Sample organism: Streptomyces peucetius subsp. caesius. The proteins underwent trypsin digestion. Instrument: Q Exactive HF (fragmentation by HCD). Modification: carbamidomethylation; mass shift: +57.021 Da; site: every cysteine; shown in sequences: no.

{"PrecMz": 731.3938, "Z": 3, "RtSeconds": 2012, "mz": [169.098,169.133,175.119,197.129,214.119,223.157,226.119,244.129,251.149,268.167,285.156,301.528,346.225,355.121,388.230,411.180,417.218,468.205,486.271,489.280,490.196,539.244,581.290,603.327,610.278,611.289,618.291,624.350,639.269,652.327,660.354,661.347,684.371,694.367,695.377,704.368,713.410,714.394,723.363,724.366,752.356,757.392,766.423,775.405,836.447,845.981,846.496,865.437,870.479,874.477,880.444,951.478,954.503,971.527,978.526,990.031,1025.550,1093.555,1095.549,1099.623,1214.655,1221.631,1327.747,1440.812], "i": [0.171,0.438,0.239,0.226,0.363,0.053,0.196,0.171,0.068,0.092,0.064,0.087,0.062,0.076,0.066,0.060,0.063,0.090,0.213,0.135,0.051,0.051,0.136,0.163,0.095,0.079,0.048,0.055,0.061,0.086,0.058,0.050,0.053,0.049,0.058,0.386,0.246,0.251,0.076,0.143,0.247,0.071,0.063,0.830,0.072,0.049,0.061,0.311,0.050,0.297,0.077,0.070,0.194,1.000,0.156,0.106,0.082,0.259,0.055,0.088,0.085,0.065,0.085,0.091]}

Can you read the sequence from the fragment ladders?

With m/z 731.3938 and charge 3+, the precursor has a neutral mass of 2191.160 Da.

y series, C-terminal end first, starting from the mass of water plus a proton (19.018):
y1 175.119: +156.101 = R
y? 388.230: +213.111 = a gap that fits G + R, or N + V (order open)
y? 489.280: +101.050 = T
y? 603.327: +114.047 = N
y? 704.368: +101.041 = T
y? 775.405: +71.037 = A
y? 874.477: +99.072 = V
y? 971.527: +97.050 = P
y? 1099.623: +128.096 = K
y? 1214.655: +115.032 = D
y? 1327.747: +113.092 = L/I
y? 1440.812: +113.065 = L/I
Whole peptide (MH+) minus the last y ion: 751.35 = an unresolved gap

b ions, from the N-terminus, starting at a proton (1.007):
b? 214.119: +213.112 = a gap that fits G + R, or N + V (order open)
b? 285.156: +71.037 = A
b? 639.269: +354.113 = an unresolved gap
b? 752.356: +113.087 = L/I
b? 865.437: +113.081 = L/I
b? 978.526: +113.089 = L/I
b? 1093.555: +115.029 = D
b? 1221.631: +128.076 = K

These steps get as far as <gap 213.112>A<gap 354.113>LLLDKPVATNT<gap 213.111>R, leaving the gaps open. Mass does not tell L from I, so L stands for either.

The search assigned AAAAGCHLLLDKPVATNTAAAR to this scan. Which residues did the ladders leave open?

The gap of 213.112 is AAA, calculated 213.111.
The gap of 354.113 is GC(cam)H, calculated 354.111.
The gap of 213.111 is AAA, calculated 213.111.
The whole peptide comes to 2191.153 Da, against 2191.160 measured.

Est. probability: 0.99
Ions assigned: 169.133 internal PV-CO, 175.119 y1, 197.129 internal PV, 214.119 b3, 223.157 internal HL-CO, 244.129 internal DK, 251.149 internal HL, 268.167 internal PVA, 285.156 b4, 355.121 internal GCH, 388.230 y4, 411.180 internal CHL, 468.205 internal GCHL, 486.271 y10 2+, 489.280 y5, 603.327 y6, 639.269 b7, 660.354 y19 3+, 704.368 y7, 752.356 b8, 757.392 y8-H2O, 775.405 y8, 845.981 y16 2+, 865.437 b9, 874.477 y9, 954.503 y18 2+, 971.527 y10, 978.526 b10, 990.031 y19 2+, 1025.550 y20 2+, 1093.555 b11, 1099.623 y11, 1214.655 y12, 1221.631 b12, 1327.747 y13, 1440.812 y14